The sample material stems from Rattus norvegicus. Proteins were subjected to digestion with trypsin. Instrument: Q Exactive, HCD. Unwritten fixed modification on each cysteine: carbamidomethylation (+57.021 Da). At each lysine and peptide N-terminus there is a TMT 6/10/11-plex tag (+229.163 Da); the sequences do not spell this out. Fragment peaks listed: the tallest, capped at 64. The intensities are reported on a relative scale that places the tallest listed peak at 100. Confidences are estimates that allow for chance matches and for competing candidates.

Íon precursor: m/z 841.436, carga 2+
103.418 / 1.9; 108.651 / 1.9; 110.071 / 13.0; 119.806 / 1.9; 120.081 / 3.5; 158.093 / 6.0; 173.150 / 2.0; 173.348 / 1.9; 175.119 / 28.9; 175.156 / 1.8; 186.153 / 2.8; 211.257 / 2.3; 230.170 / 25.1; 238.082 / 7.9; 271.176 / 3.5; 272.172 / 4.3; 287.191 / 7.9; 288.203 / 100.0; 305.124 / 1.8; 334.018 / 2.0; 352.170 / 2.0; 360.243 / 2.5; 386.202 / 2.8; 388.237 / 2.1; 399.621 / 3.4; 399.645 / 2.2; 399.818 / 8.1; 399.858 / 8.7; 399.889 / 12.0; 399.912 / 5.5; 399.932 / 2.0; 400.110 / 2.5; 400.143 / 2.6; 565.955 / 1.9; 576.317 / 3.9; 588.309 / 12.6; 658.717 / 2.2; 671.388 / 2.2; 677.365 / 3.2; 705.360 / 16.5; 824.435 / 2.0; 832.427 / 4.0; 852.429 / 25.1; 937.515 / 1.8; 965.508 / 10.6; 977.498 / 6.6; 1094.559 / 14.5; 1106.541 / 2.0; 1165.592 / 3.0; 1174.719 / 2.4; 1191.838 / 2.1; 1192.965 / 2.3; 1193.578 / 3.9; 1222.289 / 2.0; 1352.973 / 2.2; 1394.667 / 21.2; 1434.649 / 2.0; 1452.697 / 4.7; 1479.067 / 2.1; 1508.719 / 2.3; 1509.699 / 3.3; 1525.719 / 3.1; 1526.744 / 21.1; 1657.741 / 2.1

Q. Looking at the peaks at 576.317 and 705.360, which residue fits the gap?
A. A difference of 129.043 is observed; it matches glutamate (E), residue mass 129.043.

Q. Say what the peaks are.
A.
175.119 → y1 +R
288.203 → y2 +I
588.309 → y6
977.498 → y9 +FIE
1106.541 → y10 +E
1193.578 → y11 +S
287.191 → b1 +G
388.237 → b2 +T
576.317 → b4 +TS
705.360 → b5 +E
852.429 → b6 +F
965.508 → b7 +I
1094.559 → b8 +E
1165.592 → b9 +A
1394.667 → b12 +GGD
158.093 → y1-17
271.176 → y2-17
386.202 → y3-17
360.243 → a2
677.365 → a5
824.435 → a6
937.515 → a7
832.427 → prec-18^2+
120.081 → Imm-F
230.170 → whole tag

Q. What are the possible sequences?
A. GTTSEFIEAGGDIR, probability 0.99

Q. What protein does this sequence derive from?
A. Fibrinogen alpha chain (Fga, P06399), residues 23 to 36.

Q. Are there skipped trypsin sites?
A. Count: 0.

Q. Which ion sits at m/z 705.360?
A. Ion b5 is the peak at m/z 705.360: the first 5 residues (GTTSE), charge 1+.

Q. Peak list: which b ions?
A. b1, b2, b4, b5, b6, b7, b8, b9 and b12.